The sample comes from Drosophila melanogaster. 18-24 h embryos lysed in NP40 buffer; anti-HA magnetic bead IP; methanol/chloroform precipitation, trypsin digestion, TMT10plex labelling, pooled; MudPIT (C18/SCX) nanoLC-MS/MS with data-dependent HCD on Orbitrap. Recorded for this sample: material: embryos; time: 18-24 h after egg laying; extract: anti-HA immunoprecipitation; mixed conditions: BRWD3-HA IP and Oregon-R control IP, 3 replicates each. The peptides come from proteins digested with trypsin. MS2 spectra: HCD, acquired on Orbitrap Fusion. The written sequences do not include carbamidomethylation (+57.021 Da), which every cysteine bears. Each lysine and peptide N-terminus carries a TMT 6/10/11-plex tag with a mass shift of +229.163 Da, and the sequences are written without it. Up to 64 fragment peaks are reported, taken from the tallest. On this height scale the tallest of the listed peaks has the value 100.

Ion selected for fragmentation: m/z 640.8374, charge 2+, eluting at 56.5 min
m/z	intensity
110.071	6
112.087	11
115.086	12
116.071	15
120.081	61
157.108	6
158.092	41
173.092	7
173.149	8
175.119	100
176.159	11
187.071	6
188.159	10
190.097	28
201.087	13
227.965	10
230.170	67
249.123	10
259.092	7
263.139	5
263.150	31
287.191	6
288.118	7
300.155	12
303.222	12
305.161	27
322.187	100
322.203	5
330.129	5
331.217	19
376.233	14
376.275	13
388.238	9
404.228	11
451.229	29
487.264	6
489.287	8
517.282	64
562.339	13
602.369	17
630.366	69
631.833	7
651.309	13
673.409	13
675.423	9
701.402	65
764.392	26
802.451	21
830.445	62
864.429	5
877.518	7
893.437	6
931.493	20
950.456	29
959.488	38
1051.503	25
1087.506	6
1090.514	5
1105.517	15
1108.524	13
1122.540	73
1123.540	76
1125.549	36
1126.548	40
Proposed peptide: TGELAEEFR [very strong, 99%]
Mods: only the fixed ones; Chemical formula: C53[13C]4H90N13[15N]O19; Matched intensity: 65%; Bonds covered: 8 of 8
Assigned peaks:
* 112.087 = R-NH3 immonium
* 120.081 = F immonium
* 157.108 = y1-H2O
* 158.092 = y1-NH3
* 173.092 = internal AE-CO
* 175.119 = y1
* 187.071 = internal GE
* 201.087 = internal AE
* 230.170 = intact tag
* 259.092 = internal EE
* 300.155 = internal GEL
* 303.222 = a1
* 305.161 = y2-NH3
* 322.187 = y2
* 330.129 = internal AEE
* 331.217 = b1
* 388.238 = b2
* 451.229 = y3
* 489.287 = a3
* 517.282 = b3
* 602.369 = a4
* 630.366 = b4
* 631.833 = p-H2O^2
* 651.309 = y5
* 673.409 = a5
* 701.402 = b5
* 764.392 = y6
* 802.451 = a6
* 830.445 = b6
* 893.437 = y7
* 931.493 = a7
* 950.456 = y8
* 959.488 = b7